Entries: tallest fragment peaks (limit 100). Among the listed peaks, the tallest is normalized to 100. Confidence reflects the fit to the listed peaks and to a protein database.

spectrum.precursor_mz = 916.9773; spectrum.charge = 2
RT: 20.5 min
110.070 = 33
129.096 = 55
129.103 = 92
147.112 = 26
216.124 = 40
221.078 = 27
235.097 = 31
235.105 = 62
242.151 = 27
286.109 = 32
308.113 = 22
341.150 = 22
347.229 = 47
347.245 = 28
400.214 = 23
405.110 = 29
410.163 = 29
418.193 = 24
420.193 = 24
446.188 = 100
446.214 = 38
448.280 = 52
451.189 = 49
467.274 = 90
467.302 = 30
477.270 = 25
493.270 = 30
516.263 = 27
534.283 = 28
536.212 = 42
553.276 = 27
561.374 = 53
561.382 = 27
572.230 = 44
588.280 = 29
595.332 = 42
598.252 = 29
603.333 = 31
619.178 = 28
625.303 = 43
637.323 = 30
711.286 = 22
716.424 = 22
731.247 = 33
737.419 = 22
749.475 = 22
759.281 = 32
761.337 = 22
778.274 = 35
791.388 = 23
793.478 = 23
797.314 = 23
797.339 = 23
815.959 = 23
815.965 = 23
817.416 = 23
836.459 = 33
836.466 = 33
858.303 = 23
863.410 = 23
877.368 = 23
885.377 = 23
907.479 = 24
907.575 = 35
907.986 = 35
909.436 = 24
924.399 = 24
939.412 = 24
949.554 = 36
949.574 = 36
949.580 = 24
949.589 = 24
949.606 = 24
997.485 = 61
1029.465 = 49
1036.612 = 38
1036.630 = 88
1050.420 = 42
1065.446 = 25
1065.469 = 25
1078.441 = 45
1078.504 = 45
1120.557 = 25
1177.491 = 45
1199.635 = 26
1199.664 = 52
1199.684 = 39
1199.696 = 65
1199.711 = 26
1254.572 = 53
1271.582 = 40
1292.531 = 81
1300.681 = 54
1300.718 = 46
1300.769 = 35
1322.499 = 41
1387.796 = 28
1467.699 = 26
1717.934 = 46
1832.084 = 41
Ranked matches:
1. DSKDSTYSLSSTLTLSK, probability 99%
Calculated monoisotopic mass: 1831.9051 Da
Precursor error: +19.1 ppm
Explained intensity: 26%
Cleavages seen: 13 of 16
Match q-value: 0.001
Assigned peaks:
* 129.103 = y1-H2O
* 147.112 = y1
* 347.229 = y3
* 418.193 = a4
* 446.188 = b4
* 448.280 = y4
* 561.374 = y5
* 749.475 = y7
* 791.388 = b15-H2O^2+
* 797.339 = b7
* 815.959 = y15^2+
* 836.466 = y8
* 907.986 = parent-H2O^2+
* 949.554 = y9
* 997.485 = b9
* 1036.612 = y10
* 1199.664 = y11
* 1254.572 = b12-H2O
* 1300.681 = y12
* 1387.796 = y13
* 1717.934 = y16

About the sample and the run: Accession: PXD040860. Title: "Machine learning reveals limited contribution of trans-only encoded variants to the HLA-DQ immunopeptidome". The sample analysed here came from Homo sapiens. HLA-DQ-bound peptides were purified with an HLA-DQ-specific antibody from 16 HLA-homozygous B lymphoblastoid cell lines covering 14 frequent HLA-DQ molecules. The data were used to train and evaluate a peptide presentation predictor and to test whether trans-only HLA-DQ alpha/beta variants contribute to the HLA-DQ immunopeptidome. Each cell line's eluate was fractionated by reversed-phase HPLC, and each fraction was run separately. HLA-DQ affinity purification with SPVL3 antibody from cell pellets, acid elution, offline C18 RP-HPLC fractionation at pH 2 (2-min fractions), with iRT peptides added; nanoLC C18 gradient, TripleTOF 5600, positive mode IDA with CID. Sample details: run type: fraction series; strain: IHW09075; material: HLA-homozygous B lymphoblastoid cells; medium: RPMI with 15% fetal bovine serum and sodium pyruvate; extract: HLA-DQ-bound peptides (SPVL3 antibody affinity eluate); fraction: RP-HPLC fraction 20. Keep in mind that nobody digested this sample with a protease before measuring it. Measured on TripleTOF 5600.